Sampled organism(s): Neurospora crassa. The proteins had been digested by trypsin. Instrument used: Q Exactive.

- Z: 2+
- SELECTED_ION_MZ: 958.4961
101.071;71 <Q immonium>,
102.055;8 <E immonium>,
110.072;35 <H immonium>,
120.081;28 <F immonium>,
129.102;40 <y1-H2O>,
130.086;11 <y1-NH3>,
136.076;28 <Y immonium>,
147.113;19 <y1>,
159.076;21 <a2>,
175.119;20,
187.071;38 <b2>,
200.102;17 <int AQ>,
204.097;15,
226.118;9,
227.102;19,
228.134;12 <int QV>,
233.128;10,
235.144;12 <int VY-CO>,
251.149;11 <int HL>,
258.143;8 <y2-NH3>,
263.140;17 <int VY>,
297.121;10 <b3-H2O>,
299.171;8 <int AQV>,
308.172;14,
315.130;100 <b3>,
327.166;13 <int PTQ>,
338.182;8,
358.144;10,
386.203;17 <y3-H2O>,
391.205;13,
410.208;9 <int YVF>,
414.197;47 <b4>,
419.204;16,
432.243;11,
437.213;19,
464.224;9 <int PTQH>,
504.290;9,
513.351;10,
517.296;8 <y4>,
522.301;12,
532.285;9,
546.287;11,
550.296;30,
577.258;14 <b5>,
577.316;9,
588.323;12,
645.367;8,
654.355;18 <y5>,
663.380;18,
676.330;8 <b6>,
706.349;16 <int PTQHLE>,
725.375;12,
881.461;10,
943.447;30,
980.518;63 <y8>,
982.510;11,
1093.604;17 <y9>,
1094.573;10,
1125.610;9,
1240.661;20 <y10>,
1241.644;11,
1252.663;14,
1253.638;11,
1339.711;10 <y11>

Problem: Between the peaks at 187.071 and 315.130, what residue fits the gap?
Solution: The peaks are 128.059 apart, matching glutamine (Q) with residue mass 128.059.

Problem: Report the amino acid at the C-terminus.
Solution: Lysine, i.e. K.

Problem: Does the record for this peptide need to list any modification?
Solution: No modifications to list.

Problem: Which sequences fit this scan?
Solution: DAQVYVFLPTQHLEQK
Assignment confidence: 99%